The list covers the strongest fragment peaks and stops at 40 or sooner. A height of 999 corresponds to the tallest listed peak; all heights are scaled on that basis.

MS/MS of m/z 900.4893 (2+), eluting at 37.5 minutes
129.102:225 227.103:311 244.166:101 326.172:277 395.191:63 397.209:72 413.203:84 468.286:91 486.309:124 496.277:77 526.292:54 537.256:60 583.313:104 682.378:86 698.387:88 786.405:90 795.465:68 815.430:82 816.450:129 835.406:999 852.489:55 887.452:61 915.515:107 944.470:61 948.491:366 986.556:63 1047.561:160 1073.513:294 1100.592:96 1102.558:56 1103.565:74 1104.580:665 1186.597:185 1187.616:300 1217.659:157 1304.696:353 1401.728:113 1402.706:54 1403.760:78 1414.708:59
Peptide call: GLPEVSLGVIPGYGGTQR
Confidence: high, 90%
Mods: none; Elemental formula: C80H130N22O25; Precursor error: +3.5 ppm; Explained intensity: 60%; Protein: Enoyl-CoA hydratase (Celly_1624, F0RAA4); Location: 132-149; Termini: one end was not made by the enzyme
Assigned peaks: 227.103 [int(PE)], 326.172 [int(PEV)], 397.209 [b4], 413.203 [int(PEVS)], 468.286 [a5], 496.277 [b5], 583.313 [b6], 815.430 [y16(2+)], 835.406 [y8], 852.489 [b9], 948.491 [y9], 1047.561 [y10], 1104.580 [y11], 1217.659 [y12], 1304.696 [y13], 1403.760 [y14]

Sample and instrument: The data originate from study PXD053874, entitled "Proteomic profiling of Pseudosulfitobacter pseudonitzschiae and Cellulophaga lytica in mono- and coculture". The study covers Cellulophaga lytica and Pseudosulfitobacter pseudonitzschiae. Sample details: material: cells from agar colonies; medium: RMAR agar (1.2% agar). The digesting enzyme was trypsin. The instrument was Orbitrap Exploris 480, and the fragmentation method was HCD.